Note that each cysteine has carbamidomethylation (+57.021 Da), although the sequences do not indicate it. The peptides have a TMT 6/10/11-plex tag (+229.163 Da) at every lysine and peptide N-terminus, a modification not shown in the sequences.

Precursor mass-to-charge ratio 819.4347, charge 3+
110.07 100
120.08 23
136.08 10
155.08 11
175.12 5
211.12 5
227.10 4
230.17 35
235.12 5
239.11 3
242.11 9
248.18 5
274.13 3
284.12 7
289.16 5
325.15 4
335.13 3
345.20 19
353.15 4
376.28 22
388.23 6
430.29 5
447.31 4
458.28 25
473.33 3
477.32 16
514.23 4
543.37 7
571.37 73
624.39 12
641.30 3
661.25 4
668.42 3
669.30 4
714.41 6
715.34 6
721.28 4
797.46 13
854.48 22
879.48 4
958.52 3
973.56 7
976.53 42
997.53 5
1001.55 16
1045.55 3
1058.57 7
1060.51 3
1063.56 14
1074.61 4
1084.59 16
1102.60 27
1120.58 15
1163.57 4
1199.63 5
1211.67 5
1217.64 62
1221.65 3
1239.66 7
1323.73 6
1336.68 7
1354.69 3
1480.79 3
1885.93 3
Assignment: DLLPEGFTHPGSPN[-17.0265]GTFTK 70%; else anything else 30%
Peak annotations: imm H at 110.07 | imm F at 120.08 | int. PG at 155.08 | int. TH-CO at 211.12 | int. PE at 227.10 | tag ion at 230.17 | int. HP at 235.12 | int. TH at 239.11 | int. PGS at 242.11 | int. PEG at 284.12 | b1+ at 345.20 | int. PN[-17.0265]GT at 353.15 | y1+ at 376.28 | a2+ at 430.29 | b2+ at 458.28 | y2+ at 477.32 | a3+ at 543.37 | b3+ at 571.37 | y3+ at 624.39 | b4+ at 668.42 | int. PEGFTH at 669.30 | b5+ at 797.46 | b6+ at 854.48 | y6+ at 879.48 | y7-H2O+ at 958.52 | a7+ at 973.56 | y7+ at 976.53 | b7+ at 1001.55 | y8-H2O+ at 1045.55 | y8+ at 1063.56 | a8+ at 1074.61 | b8-H2O+ at 1084.59 | b8+ at 1102.60 | y9+ at 1120.58 | y10-H2O+ at 1199.63 | a9+ at 1211.67 | y10+ at 1217.64 | b9-H2O+ at 1221.65 | b9+ at 1239.66 | y11+ at 1354.69 | y16+ at 1885.93

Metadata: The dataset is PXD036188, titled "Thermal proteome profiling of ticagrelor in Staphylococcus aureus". Biological source: Staphylococcus aureus. Two-dimensional thermal proteome profiling (temperature and ticagrelor concentration) was used to find proteins whose stability or abundance changes when Staphylococcus aureus lysate or live cells are exposed to the antiplatelet drug ticagrelor. This was part of a study of drug combinations in Gram-positive bacteria, where ticagrelor synergised with cationic antibiotics. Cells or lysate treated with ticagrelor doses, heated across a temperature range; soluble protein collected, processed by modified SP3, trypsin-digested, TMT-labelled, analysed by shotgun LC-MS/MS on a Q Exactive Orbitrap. Sample details: tmt mix: ticagrelor doses and temperatures (2D thermal proteome profiling). The peptides come from proteins digested with trypsin. The mass spectrometer was Q Exactive.